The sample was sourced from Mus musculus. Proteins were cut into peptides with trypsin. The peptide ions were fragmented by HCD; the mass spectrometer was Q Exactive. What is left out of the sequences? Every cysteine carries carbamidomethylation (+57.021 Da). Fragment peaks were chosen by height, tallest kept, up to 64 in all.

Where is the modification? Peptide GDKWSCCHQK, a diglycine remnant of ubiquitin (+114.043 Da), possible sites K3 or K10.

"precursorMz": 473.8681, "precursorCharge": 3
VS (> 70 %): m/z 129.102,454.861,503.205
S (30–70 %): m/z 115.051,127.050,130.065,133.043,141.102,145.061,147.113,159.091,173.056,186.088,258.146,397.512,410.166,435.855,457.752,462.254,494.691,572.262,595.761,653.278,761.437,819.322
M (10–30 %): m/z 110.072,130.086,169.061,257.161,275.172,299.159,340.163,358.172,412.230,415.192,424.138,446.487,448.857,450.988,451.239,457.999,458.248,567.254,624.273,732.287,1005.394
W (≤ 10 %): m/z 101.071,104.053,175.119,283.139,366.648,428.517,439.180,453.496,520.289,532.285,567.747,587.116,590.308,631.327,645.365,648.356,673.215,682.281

The answer is K3, corresponding to GDK(+114.04)WSCCHQK. The modification must be on K3, not on K10, to fit y6(2+) at 410.166, y7(2+) at 503.205 and y6 at 819.322.

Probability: 0.99
Ion assignments: 129.102 = y1-H2O | 454.861 = y9(3+) | 503.205 = y7(2+) | 819.322 = y6 | 159.091 = imm(W) | 410.166 = y6(2+) | 494.691 = y7-NH3(2+) | 173.056 = b2 | 145.061 = a2 | 572.262 = y4 | 258.146 = y2-NH3 | 147.113 = y1 | 133.043 = imm(C(cam)) | 732.287 = y5 | 1005.394 = y7 | 110.072 = imm(H) | 130.086 = y1-NH3 | 624.273 = y8(2+) | 257.161 = y2-H2O | 275.172 = y2 | 412.230 = y3 | 415.192 = b3 | 101.071 = imm(Q) | 366.648 = y5(2+)